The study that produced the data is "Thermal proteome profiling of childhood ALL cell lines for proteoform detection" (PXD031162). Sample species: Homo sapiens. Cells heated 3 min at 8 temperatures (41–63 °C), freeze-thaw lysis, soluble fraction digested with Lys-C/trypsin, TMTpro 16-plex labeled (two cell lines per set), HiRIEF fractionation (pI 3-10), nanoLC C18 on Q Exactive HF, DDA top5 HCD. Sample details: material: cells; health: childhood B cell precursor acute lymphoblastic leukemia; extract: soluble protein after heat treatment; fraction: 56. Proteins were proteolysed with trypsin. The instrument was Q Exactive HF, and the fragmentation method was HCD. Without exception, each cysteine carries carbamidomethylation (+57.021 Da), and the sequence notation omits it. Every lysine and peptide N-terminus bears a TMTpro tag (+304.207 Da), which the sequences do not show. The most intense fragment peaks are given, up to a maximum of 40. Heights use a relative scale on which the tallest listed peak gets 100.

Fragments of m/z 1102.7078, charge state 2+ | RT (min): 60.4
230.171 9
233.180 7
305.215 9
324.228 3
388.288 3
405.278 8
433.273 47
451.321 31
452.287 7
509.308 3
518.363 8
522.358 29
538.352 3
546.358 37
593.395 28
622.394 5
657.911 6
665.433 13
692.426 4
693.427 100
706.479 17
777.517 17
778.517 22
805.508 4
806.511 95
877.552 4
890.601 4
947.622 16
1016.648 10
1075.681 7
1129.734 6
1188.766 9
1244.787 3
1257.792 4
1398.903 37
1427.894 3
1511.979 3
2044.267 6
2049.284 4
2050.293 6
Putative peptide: QIFIPILQGLALAAK
How sure: 99%
Molecular formula: C93[13C]14H180N20[15N]4O24
Precursor mass error: +2.6 ppm
Bonds covered: 13 of 14
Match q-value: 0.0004
Source protein: Ubiquitin conjugation factor E4 B (UBE4B, O95155)
Protein's organism: Homo sapiens
Neutral mass: 2203.401 Da
Fragment ions: intact tag 305.215, internal-IPI 324.228, a1 405.278, b1 433.273, y1 451.321, internal-PILQ 452.287, internal-PILQG 509.308, a2 518.363, y2 522.358, b2 546.358, y3 593.395, internal-PILQGL 622.394, a3 665.433, b3 693.427, y4 706.479, y5 777.517, a4 778.517, b4 806.511, y6 890.601, y7 947.622, b6 1016.648, y8 1075.681, b7 1129.734, y9 1188.766, b8 1257.792, y11 1398.903, b10 1427.894, y12 1511.979